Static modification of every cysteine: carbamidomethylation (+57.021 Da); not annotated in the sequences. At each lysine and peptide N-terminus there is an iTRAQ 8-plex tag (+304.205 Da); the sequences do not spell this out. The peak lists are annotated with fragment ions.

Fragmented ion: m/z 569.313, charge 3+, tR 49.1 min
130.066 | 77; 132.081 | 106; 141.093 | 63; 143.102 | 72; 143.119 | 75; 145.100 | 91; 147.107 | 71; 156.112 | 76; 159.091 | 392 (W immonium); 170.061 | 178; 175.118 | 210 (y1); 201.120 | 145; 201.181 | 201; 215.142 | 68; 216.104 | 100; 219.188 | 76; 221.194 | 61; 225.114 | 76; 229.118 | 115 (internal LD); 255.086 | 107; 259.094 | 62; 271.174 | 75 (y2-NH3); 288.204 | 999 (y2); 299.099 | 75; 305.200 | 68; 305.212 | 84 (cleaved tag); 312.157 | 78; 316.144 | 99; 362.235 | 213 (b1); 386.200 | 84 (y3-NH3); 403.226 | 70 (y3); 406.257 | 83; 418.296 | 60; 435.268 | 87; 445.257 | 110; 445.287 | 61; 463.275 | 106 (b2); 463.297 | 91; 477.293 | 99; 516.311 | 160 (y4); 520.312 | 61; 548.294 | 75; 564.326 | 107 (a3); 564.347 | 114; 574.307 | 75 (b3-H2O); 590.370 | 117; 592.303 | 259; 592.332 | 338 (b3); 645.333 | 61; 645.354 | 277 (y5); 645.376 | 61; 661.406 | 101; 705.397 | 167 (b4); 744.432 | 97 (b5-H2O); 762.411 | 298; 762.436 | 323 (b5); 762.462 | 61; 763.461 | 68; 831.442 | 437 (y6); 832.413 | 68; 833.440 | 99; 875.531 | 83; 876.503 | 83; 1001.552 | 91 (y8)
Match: GTELGIWELDLR (secure)
PTMs: only the fixed ones; Elemental formula: C70[13C]7H124N19[15N]O23; Calculated monoisotopic mass: 1704.9353 Da; Intensity explained: 51%; Bonds covered: 11 of 11

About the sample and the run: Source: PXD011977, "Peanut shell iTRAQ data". Organism(s): Arachis hypogaea. Experimental condition: run type: fraction series; material: shell; extract: high-pH reversed-phase peptide fraction; itraq channels: mixed treatment conditions. Proteins were proteolysed with trypsin. Measured on TripleTOF 5600.